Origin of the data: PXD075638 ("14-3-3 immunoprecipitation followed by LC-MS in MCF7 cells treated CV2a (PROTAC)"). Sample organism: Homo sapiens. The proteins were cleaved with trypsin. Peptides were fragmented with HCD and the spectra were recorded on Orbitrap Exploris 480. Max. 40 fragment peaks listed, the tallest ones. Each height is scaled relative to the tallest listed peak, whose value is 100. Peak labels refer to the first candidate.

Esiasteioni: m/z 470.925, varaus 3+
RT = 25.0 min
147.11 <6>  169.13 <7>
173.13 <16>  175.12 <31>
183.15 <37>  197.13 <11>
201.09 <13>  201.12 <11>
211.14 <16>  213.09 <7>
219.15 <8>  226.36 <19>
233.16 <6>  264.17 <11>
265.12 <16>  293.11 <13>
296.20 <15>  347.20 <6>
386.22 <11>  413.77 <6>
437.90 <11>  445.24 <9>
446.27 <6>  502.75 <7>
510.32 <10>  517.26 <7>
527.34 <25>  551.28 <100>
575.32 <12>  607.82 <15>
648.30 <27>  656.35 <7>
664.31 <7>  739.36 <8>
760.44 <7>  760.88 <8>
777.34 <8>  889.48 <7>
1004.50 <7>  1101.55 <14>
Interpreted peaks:
y1 +R: 175.12
y3 +AT: 347.20
y4 +V: 446.27
y5 +E: 575.32
y7 +GK: 760.44
y8 +E: 889.48
y8(2+): 445.24
y9 +D: 1004.50
y9(2+): 502.75
y10 +P: 1101.55
y10(2+): 551.28
y11(2+) +L: 607.82
y12(2+) +P: 656.35
y12(3+): 437.90
b2 +VP: 197.13
a2: 169.13
PL-CO internal: 183.15
PL internal: 211.14
PD internal: 213.09
Top candidate: VPLPDEGKEVATR
Estimated confidence: 99%
Modifications: none | Chemical formula: C61H103N17O21 | Share of listed intensity explained: 56% | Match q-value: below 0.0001 | Organism: Homo sapiens | Observed mass: 1409.753 Da | Order not fixed by the main ion series: G7-K8, A11-T12